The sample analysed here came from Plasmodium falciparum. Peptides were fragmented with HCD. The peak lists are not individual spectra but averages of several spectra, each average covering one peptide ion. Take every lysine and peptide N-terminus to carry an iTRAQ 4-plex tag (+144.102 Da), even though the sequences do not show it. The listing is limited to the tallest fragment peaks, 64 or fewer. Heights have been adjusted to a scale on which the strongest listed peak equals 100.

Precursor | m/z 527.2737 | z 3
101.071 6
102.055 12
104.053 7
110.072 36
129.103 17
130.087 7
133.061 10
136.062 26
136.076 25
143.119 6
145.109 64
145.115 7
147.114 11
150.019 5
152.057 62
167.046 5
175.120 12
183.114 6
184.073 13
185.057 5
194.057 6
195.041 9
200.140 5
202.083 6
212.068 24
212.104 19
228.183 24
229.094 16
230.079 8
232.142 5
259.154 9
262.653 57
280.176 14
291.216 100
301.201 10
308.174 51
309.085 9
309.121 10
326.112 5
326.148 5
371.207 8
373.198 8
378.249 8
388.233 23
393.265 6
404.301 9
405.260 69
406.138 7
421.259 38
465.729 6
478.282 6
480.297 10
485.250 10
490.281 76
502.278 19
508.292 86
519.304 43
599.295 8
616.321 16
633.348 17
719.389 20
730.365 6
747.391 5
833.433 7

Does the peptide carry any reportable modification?
None.

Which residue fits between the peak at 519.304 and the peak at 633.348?
Gap 114.044: asparagine (N), residue mass 114.043.

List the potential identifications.
1. YISPNNNNNNK | 99%

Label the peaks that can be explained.
ion	m/z
immonium Y	136.076
intact tag	145.109
internal PN	212.104
internal NN	229.094
a1	280.176
y1	291.216
b1	308.174
internal PNN	326.148
y2-17	388.233
a2	393.265
y2	405.260
b2	421.259
a3	480.297
b3-18	490.281
y3-17	502.278
b3	508.292
y3	519.304
y4-17	616.321
y4	633.348
b5	719.389
y5-17	730.365
y5	747.391
b6	833.433

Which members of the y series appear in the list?
y1, y2, y3, y4 and y5.